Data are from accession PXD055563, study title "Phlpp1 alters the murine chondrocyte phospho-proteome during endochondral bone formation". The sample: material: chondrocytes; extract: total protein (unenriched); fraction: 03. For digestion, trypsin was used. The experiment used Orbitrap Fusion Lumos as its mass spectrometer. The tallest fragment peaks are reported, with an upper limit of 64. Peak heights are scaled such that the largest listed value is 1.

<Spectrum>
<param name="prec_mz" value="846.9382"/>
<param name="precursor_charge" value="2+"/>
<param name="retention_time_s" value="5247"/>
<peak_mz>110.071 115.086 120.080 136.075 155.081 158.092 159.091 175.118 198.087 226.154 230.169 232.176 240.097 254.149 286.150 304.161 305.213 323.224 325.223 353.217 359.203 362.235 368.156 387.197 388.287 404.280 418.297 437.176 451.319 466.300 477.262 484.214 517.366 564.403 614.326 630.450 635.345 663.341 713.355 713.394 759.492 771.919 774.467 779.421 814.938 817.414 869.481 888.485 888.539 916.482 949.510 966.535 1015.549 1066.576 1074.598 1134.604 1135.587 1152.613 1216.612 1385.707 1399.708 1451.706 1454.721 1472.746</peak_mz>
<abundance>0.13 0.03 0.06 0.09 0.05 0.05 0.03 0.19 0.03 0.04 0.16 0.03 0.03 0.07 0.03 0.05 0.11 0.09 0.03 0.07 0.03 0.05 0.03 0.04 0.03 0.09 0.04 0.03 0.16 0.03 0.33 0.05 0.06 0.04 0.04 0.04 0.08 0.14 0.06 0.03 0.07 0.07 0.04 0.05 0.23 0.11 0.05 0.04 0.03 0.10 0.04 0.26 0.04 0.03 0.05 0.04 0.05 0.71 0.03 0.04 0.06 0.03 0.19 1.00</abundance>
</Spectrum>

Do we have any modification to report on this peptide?
Yes: a TMTpro tag on the N-terminus and oxidation on M10.

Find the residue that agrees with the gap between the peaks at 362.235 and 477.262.
The spacing of 115.027 matches aspartate (D), whose residue mass is 115.027.

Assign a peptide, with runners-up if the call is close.
(+304.21)-GDWPGVVLNM(+15.99)ER 0.99

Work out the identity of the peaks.
158.092: y1-17; 159.091: immonium W; 175.118: y1; 254.149: internal PGV; 286.150: y2-18; 304.161: y2; 305.213: cleaved tag; 353.217: internal PGVV; 362.235: b1; 387.197: y3-64; 466.300: internal PGVVL; 477.262: b2; 614.326: y5-64; 635.345: a3; 663.341: b3; 713.394: y6-64; 814.938: p-64(2+); 817.414: b5; 869.481: y8-64; 888.485: a6; 916.482: b6; 966.535: y9-64; 1015.549: b7; 1152.613: y10-64; 1216.612: y10

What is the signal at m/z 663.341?
Peak m/z 663.341 -> b3: the first 3 residues (GDW), charge 1+.